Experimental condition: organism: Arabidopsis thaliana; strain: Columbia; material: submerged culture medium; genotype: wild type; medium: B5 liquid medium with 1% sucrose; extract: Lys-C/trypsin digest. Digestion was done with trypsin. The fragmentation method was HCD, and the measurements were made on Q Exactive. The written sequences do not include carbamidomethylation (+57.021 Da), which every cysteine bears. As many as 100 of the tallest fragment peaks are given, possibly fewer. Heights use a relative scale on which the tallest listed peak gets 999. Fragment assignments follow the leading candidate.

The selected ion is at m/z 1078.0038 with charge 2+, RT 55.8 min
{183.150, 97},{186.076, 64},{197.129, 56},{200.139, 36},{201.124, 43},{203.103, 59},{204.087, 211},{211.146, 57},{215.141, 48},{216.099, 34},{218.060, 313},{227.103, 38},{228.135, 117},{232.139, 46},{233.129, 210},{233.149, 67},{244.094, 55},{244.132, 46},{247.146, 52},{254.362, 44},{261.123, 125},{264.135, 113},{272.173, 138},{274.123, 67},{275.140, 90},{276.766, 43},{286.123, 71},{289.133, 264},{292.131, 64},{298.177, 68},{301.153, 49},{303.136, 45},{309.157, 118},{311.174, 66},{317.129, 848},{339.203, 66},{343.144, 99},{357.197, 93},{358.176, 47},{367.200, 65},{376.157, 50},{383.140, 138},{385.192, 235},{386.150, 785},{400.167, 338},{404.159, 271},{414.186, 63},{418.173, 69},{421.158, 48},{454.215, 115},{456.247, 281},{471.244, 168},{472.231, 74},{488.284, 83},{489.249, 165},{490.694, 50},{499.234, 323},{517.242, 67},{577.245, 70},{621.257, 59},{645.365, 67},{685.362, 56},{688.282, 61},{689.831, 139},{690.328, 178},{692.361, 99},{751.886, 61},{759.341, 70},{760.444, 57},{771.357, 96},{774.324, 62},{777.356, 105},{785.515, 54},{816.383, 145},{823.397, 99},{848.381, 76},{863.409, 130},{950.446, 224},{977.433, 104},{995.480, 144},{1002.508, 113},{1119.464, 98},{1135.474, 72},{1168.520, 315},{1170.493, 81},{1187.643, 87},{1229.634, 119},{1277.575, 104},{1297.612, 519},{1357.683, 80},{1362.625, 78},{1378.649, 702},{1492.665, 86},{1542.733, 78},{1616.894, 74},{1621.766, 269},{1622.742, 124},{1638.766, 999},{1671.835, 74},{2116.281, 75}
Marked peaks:
- 488.284: y(4)
- 863.409: y(7)
- 950.446: y(8)
- 1168.520: y(10)
- 1378.649: y(12)
- 689.831: y(12) 2+
- 771.357: y(13) 2+
- 1638.766: y(14)
- 218.060: b(2)
- 317.129: b(3)
- 404.159: b(4)
- 517.242: b(5)
- 777.356: b(7)
- 1621.766: y(14)-NH3
- 386.150: b(4)-H2O
- 499.234: b(5)-H2O
- 759.341: b(7)-H2O
- 289.133: a(3)
- 489.249: a(5)
- 183.150: internal IP-CO
- 200.139: internal NI-CO
- 201.124: internal SI
- 211.146: internal IP
- 216.099: internal TN
- 228.135: internal NI
- 233.129: internal PY-CO
- 244.132: internal GVS
- 261.123: internal PY
- 298.177: internal SIP
- 358.176: internal PYP
- 690.328: y(12) 2+ isotope
Suggested sequence: CGVSIPYPISMSTNCNNIK [99%]
Modifications: only the fixed ones
Chemical formula: C90H147N25O30S3
Mass error: +1.1 ppm
Bonds covered: 10 of 18
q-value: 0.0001
Observed mass: 2153.993 Da
Order taken from the database: C1-G2, P8-I9, S10-M11, T13-C15, N16-K19